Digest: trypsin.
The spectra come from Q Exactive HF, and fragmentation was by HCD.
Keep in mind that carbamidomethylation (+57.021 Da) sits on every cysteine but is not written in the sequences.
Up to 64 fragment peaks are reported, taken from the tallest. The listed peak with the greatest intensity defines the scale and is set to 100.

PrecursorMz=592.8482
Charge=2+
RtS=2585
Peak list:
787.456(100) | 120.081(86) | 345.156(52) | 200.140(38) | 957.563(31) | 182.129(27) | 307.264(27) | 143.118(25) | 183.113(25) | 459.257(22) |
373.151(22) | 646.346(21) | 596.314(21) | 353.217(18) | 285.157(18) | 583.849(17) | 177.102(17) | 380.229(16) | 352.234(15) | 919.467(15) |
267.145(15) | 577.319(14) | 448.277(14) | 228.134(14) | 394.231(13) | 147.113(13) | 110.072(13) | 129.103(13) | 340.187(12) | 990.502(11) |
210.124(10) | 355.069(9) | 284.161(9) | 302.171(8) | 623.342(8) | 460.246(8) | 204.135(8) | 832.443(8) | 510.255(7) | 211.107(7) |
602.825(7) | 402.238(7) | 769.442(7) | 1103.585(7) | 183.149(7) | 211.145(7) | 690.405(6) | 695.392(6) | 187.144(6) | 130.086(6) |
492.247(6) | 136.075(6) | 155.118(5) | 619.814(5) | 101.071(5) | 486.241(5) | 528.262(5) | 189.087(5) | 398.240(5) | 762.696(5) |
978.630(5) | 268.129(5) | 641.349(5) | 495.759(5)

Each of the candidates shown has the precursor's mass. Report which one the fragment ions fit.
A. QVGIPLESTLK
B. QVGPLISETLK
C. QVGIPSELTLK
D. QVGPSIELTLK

The answer is A, QVGIPLESTLK.

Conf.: 99%
Assigned peaks:
- a1, 101.071
- y1-18, 129.103
- y1-17, 130.086
- y1, 147.113
- a2, 200.140
- b2-18, 210.124
- b2-17, 211.107
- b2, 228.134
- b3-18, 267.145
- b3-17, 268.129
- int. STL-18, 284.161
- b3, 285.157
- int. STL, 302.171
- int. PLE, 340.187
- b4-18, 380.229
- y7^2, 394.231
- b4, 398.240
- y4, 448.277
- int. PLEST, 528.262
- y5, 577.319
- precursor-18^2, 583.849
- int. PLESTL, 641.349
- y6, 690.405
- y7-18, 769.442
- y7, 787.456
- y9, 957.563